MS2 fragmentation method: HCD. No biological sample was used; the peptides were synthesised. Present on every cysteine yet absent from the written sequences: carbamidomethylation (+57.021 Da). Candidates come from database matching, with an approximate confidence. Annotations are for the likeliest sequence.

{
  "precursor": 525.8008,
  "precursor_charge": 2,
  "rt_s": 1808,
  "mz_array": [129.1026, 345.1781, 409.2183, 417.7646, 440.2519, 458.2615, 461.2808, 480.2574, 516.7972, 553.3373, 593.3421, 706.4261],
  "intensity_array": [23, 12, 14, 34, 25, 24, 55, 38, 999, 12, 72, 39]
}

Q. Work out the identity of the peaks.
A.
409.2183: y3 +SFR
480.2574: y4 +A
593.3421: y5 +L
706.4261: y6 +I
417.7646: y7 2+ +K
461.2808: y8 2+ +S
345.1781: b3 +ESK
458.2615: b4 +I
440.2519: b4-H2O
553.3373: b5-H2O
516.7972: parent-H2O 2+

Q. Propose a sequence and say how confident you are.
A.
1. ESKILASFR (confidence 99%)

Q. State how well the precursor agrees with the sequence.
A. From the calculated m/z, 525.8007, an error of +0.1 ppm follows.

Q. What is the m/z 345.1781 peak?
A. That's b3 at m/z 345.1781, in other words the first 3 residues (ESK), charge 1+.

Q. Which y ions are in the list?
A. y3, y4, y5, y6, y7 and y8.